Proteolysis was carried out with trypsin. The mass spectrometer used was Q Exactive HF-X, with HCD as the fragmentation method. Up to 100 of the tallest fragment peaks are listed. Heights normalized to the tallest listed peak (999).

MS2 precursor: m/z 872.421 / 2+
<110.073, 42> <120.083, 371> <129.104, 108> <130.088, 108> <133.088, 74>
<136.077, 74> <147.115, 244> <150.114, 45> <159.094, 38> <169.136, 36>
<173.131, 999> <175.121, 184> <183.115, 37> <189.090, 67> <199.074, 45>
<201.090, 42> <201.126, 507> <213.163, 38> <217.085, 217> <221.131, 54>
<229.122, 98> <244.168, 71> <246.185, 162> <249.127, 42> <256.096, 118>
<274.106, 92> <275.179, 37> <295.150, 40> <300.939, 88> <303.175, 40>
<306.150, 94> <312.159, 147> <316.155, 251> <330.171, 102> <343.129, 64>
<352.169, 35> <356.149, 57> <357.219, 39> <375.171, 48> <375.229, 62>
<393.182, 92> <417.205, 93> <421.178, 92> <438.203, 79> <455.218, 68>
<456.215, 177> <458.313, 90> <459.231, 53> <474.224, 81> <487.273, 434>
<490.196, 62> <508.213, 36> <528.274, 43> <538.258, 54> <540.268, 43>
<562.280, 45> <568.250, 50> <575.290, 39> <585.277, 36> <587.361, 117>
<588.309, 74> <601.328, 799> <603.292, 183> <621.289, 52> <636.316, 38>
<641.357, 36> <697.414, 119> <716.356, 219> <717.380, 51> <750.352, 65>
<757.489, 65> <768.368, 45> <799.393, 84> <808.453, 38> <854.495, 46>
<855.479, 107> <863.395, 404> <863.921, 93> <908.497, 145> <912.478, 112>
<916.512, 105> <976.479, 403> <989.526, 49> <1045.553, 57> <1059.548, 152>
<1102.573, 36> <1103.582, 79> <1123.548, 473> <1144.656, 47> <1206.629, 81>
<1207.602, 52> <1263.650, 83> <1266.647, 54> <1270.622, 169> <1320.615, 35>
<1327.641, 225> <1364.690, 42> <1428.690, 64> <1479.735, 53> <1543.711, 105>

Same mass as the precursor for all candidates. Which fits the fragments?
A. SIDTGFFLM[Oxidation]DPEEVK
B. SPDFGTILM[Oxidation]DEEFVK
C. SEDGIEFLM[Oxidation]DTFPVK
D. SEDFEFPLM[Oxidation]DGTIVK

A, SIDTGFFLM[Oxidation]DPEEVK. Matched b and y ions by option: 18 for A, 2 for B, 3 for C and 4 for D.

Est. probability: 0.99
Explained peaks:
| m/z | ion |
|---|---|
| 147.12 | y1 |
| 246.19 | y2 |
| 375.23 | y3 |
| 601.33 | y5 |
| 716.36 | y6 |
| 863.40 | y7 |
| 976.48 | y8 |
| 1123.55 | y9 |
| 562.28 | y9 2+ |
| 1270.62 | y10 |
| 1327.64 | y11 |
| 1428.69 | y12 |
| 1543.71 | y13 |
| 201.13 | b2 |
| 316.16 | b3 |
| 417.21 | b4 |
| 474.22 | b5 |
| 768.37 | b7 |
| 129.10 | y1-H2O |
| 130.09 | y1-NH3 |
| 357.22 | y3-H2O |
| 799.39 | y7-CH4SO |
| 912.48 | y8-CH4SO |
| 1059.55 | y9-CH4SO |
| 1263.65 | y11-CH4SO |
| 1364.69 | y12-CH4SO |
| 183.12 | b2-H2O |
| 456.22 | b5-H2O |
| 603.29 | b6-H2O |
| 750.35 | b7-H2O |
| 173.13 | a2 |
| 189.09 | int. DT-CO |
| 199.07 | int. DT-H2O |
| 217.09 | int. DT |
| 229.12 | int. ID |
| 256.10 | int. DTG-H2O |
| 274.11 | int. DTG |
| 295.15 | int. FF |
| 306.15 | int. TGF |
| 312.16 | int. IDT-H2O |
| 330.17 | int. IDT |
| 352.17 | int. GFF |
| 356.15 | int. PEE |
| 421.18 | int. DTGF |
| 455.22 | int. PEEV |
| 120.08 | Imm-F |